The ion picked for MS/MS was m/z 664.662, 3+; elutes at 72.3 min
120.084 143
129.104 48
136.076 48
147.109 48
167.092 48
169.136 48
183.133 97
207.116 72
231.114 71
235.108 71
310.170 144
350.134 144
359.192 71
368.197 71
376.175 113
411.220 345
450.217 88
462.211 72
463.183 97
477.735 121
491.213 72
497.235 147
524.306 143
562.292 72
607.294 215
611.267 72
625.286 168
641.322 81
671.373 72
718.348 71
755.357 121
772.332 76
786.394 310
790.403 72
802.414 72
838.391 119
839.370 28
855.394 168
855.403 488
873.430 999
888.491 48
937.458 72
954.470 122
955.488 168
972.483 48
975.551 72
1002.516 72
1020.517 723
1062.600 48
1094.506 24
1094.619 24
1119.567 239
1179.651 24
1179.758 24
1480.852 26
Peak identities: {"310.170": "y2 +YK", "411.220": "y3 +T", "524.306": "y4 +L", "671.373": "y5 +F", "786.394": "y6 +D", "873.430": "y7 +S", "1020.517": "y8 +F", "368.197": "b4", "497.235": "b5 +E", "625.286": "b7 +GA", "972.483": "b10 +FTV", "1119.567": "b11 +F", "607.294": "b7-H2O", "855.403": "b9-H2O", "954.470": "b10-H2O", "235.108": "internal FS", "350.134": "internal FSD", "120.084": "immonium F", "136.076": "immonium Y"}
Peptide: NGPVEGAFTVFSDFLTYK - very strong, 99%
PTMs: none; Share of listed intensity explained: 64%; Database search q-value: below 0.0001

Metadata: The protease used was trypsin.